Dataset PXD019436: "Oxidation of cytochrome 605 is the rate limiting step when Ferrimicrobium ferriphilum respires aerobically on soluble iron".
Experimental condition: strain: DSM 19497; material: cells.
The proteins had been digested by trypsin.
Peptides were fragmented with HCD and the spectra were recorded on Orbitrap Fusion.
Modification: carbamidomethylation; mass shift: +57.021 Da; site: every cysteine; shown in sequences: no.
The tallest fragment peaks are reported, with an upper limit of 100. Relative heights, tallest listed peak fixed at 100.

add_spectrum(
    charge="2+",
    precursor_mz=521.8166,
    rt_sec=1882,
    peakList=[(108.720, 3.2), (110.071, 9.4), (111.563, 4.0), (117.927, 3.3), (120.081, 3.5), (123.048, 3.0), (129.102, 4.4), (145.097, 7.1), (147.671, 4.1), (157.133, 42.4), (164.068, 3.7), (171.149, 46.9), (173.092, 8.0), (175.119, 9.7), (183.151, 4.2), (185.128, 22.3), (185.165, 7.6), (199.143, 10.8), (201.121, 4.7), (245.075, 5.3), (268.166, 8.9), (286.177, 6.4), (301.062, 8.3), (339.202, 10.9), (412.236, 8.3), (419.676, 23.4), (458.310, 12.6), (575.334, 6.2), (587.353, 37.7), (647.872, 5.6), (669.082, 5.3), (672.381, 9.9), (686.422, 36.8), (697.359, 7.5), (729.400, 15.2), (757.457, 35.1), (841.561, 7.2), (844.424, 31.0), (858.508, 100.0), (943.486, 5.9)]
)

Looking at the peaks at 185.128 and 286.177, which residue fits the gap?
The distance between the peaks is 101.049, which fits the residue mass of threonine (T), 101.048.

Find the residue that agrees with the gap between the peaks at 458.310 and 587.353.
gap=129.043; residue=glutamate (E); residue mass=129.043

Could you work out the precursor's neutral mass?
Neutral mass = 2 × (m/z − 1.00728) = 1041.619 Da.

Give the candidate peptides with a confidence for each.
1) AITAVEALVR - 99%

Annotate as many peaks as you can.
- 858.508: y8
- 157.133: a2
- 587.353: y5
- 686.422: y6
- 757.457: y7
- 185.128: b2
- 458.310: y4
- 339.202: b4-H2O
- 175.119: y1
- 268.166: b3-H2O
- 173.092: int. TA
- 145.097: int. TA-CO
- 286.177: b3

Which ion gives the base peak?
You are looking at y8 at m/z 858.508, which corresponds to the last 8 residues (TAVEALVR), charge 1+.

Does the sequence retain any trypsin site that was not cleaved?
None were missed.